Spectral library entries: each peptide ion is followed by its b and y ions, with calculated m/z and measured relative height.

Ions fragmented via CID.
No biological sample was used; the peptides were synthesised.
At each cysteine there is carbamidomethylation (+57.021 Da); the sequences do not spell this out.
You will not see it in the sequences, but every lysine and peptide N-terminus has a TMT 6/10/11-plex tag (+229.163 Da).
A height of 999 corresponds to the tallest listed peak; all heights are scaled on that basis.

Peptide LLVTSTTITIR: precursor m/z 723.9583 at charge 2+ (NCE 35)
288.203	30	y2
343.254	689	b1
389.251	40	y3
446.759	20	y8++
456.338	819	b2
502.335	50	y4
555.407	579	b3
603.382	80	y5
656.454	529	b4
704.430	130	y6
743.486	110	b5
791.462	330	y7
844.534	120	b6
892.510	979	y8
945.582	160	b7
991.578	839	y9
1058.666	90	b8
1104.662	999	y10
1159.714	130	b9
1272.798	50	b10

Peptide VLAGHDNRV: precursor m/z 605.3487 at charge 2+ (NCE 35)
329.239	120	b1
354.224	10	b5++
388.230	819	y3
411.737	30	b6++
441.233	20	y8++
442.323	110	b2
468.759	40	b7++
503.257	40	y4
513.360	100	b3
546.809	250	b8++
570.381	70	b4
640.316	20	y5
697.338	70	y6
707.440	40	b5
768.375	100	y7
822.467	999	b6
881.459	180	y8

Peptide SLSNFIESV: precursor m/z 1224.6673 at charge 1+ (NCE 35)
430.286	60	b2
517.318	70	b3
631.361	230	b4
778.430	629	b5
891.514	669	b6
908.472	10	y8
1020.556	999	b7
1107.588	509	b8

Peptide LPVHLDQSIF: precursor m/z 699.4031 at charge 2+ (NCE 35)
343.254	108	b1
395.263	54	b5++
452.776	243	b6++
494.261	27	y4
516.806	999	b7++
539.375	216	b3
560.322	972	b8++
609.288	432	y5
616.864	432	b9++
676.434	270	b4
789.518	189	b5
859.431	108	y7
904.545	162	b6
1032.604	27	b7
1055.552	81	y9

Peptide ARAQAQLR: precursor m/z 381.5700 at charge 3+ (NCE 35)
175.119	310	y1
208.634	30	y3++
229.158	200	b2++
244.153	20	y4++
264.676	50	b3++
288.203	190	y2
301.207	70	b1
308.182	30	y5++
328.706	90	b4++
343.701	40	y6++
364.224	350	b5++
416.262	330	y3
421.751	40	y7++
428.254	999	b6++
457.308	150	b2
484.796	849	b7++
487.299	509	y4
528.346	130	b3
615.357	70	y5
656.404	10	b4
686.394	70	y6
727.441	10	b5
855.500	80	b6

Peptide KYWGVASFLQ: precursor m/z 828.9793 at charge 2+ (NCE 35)
260.160	20	y2
546.834	130	b5++
582.352	330	b6++
587.428	50	b1
625.869	470	b7++
699.403	589	b8++
721.388	10	y7
750.491	50	b2
755.945	999	b9++
907.467	20	y8
936.571	60	b3
993.592	40	b4
1092.661	120	b5
1163.698	100	b6
1250.730	60	b7
1397.798	50	b8
1510.882	40	b9

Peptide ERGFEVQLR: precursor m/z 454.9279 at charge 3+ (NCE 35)
175.119	160	y1
258.161	120	b2++
286.671	40	b3++
288.203	70	y2
359.213	60	b1
360.206	60	b4++
416.262	220	y3
424.727	430	b5++
474.261	200	b6++
502.785	110	y8++
515.330	400	y4
538.290	999	b7++
572.335	60	b3
594.832	220	b8++
644.373	130	y5
791.441	30	y6
848.446	90	b5
947.515	30	b6
1075.573	30	b7

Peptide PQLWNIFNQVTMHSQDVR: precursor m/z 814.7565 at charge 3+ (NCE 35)
274.187	180	y2
371.186	10	y6++
455.282	30	b2
487.230	20	y8++
517.273	20	y4
536.764	10	y9++
568.366	50	b3
600.793	20	y10++
604.305	80	y5
657.815	30	y11++
731.349	40	y12++
741.364	120	y6
754.445	70	b4
787.891	160	y13++
844.912	20	y14++
868.488	100	b5
872.404	80	y7
919.982	80	b13++
937.952	20	y15++
963.498	40	b14++
973.452	190	y8
981.572	130	b6
994.494	10	y16++
1027.528	30	b15++
1058.523	10	y17++
1072.520	70	y9
1085.041	999	b16++
1128.640	60	b7
1134.575	80	b17++
1200.579	20	y10
1242.683	20	b8
1314.622	30	y11
1370.742	20	b9
1461.690	10	y12
1469.810	20	b10
1570.858	20	b11
1701.898	10	b12

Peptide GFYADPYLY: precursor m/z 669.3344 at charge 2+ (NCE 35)
295.165	158	y2
555.281	421	y4
597.323	105	b3
783.387	578	b5
880.440	53	b6
1043.504	999	b7
1156.588	210	b8

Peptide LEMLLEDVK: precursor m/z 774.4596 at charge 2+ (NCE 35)
343.254	140	b1
376.276	250	y1
473.295	430	y6++
475.344	999	y2
590.371	240	y3
603.337	380	b3
716.421	420	b4
719.414	250	y4
829.505	300	b5
832.498	330	y5
945.582	220	y6
958.548	270	b6
1073.575	949	b7
1076.622	290	y7
1172.643	150	b8
1205.665	210	y8

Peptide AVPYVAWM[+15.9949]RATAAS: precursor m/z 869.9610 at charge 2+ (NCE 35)
301.207	473	b1
400.276	999	b2
497.328	21	b3
576.310	75	y6
660.392	204	b4
670.327	32	y12++
719.861	32	y13++
723.345	43	y7
746.403	150	b11++
759.460	226	b5
781.921	107	b12++
817.440	32	b13++
830.497	215	b6
909.425	64	y8
980.462	118	y9
1016.577	140	b7
1079.530	54	y10
1163.612	32	b8
1242.594	21	y11
1339.646	709	y12
1438.715	75	y13
1562.835	11	b12

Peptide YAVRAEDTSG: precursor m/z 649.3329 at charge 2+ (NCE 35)
393.234	20	b1
460.264	120	b6++
464.271	30	b2
517.777	999	b7++
563.339	50	b3
568.301	50	b8++
611.817	70	b9++
735.327	20	y7
834.395	20	y8
905.432	50	y9

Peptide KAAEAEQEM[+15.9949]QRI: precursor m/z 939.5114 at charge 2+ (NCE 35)
587.428	500	b1
820.398	500	y6
858.545	999	b4
873.964	500	b11++
1058.625	999	b6
1315.726	500	b8